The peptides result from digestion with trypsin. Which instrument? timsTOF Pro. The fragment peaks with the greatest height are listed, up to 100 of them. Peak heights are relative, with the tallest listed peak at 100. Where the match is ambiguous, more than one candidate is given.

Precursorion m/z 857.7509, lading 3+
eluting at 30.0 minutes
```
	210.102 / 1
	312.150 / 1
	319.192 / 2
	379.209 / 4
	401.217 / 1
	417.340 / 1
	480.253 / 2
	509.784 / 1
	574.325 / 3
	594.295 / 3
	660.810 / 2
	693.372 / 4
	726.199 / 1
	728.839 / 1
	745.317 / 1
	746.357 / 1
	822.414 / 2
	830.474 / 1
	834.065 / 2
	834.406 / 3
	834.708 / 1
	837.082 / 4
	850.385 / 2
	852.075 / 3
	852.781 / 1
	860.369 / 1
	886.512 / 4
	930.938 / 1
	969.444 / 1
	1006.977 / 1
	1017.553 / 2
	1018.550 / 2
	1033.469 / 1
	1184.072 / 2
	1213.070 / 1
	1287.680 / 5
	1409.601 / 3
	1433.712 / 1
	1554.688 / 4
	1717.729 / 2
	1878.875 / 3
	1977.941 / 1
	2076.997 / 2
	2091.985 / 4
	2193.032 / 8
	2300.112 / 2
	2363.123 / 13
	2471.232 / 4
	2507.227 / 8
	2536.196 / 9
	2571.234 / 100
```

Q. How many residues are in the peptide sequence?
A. Residues: 25.

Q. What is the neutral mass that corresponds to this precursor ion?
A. 2570.231 Da [(m/z − 1.00728) × 3].

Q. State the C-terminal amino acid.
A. Lysine, K.

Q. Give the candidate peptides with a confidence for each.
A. AHGLTNVEM(+15.99)DAEGNVMGVRPGTATK [very high]

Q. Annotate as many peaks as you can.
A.
| m/z | ion |
|---|---|
| 379.209 | b4 |
| 480.253 | b5 |
| 574.325 | y6 |
| 594.295 | b6 |
| 693.372 | b7 |
| 822.414 | b8 |
| 834.065 | y24^3 |
| 834.406 | y24^3 isotope |
| 852.075 | precursor-17^3 |
| 886.512 | y9 |
| 930.938 | y18-18^2 |
| 969.444 | b9 |
| 1017.553 | y10 |
| 1018.550 | y10 isotope |
| 1213.070 | b24^2 |
| 1287.680 | y13 |
| 1554.688 | b15 |
| 1878.875 | y18 |
| 1977.941 | y19 |
| 2091.985 | y20 |
| 2193.032 | y21 |
| 2363.123 | y23 |
| 2571.234 | precursor |